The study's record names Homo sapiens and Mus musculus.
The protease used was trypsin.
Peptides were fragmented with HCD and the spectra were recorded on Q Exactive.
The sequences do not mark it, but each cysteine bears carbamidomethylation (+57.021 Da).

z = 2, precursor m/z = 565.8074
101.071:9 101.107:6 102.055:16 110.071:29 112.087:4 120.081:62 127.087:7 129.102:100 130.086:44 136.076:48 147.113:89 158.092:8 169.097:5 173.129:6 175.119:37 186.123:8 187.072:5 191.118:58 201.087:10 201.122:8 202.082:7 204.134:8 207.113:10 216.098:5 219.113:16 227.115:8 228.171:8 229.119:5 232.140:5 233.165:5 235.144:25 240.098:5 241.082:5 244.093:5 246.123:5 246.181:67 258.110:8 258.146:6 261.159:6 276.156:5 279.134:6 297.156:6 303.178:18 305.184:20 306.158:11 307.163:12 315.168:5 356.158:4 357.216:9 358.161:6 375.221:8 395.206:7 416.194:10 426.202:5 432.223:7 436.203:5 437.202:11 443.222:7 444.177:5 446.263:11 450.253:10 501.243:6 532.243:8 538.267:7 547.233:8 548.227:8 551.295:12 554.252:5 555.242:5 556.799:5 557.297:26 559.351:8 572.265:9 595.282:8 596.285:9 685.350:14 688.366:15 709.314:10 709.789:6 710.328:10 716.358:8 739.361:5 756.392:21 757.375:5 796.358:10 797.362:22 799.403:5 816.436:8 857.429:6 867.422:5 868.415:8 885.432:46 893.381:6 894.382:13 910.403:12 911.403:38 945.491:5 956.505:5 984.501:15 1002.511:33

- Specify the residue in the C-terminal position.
  Lysine [K].

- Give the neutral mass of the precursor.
  1129.600 Da = 2 × (m/z − 1.00728).

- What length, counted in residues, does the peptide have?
  Peptide length = 10 residues.

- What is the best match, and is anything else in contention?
  KGEQELAEVK, 0.99

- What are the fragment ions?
  101.07: imm. Q, 101.11: a1, 102.06: imm. E, 129.10: y1-18, 130.09: y1-17, 147.11: y1, 169.10: b2-17, 186.12: b2, 228.17: y2-18, 246.18: y2, 297.16: b3-18, 315.17: b3, 357.22: y3-18, 375.22: y3, 426.20: b4-17, 443.22: b4, 446.26: y4, 554.25: b5-18, 555.24: b5-17, 556.80: parent-18(2+), 557.30: parent-17(2+), 559.35: y5, 572.27: b5, 685.35: b6, 739.36: b7-17, 756.39: b7, 816.44: y7, 867.42: b8-18, 868.42: b8-17, 885.43: b8, 945.49: y8, 956.51: a9, 984.50: b9, 1002.51: y9

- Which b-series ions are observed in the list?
  b2, b3, b4, b5, b6, b7, b8 and b9.

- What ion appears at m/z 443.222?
  The signal at m/z 443.222 corresponds to b4, namely the first 4 residues (KGEQ), charge 1+.

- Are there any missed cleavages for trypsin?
  1 missed: after K1.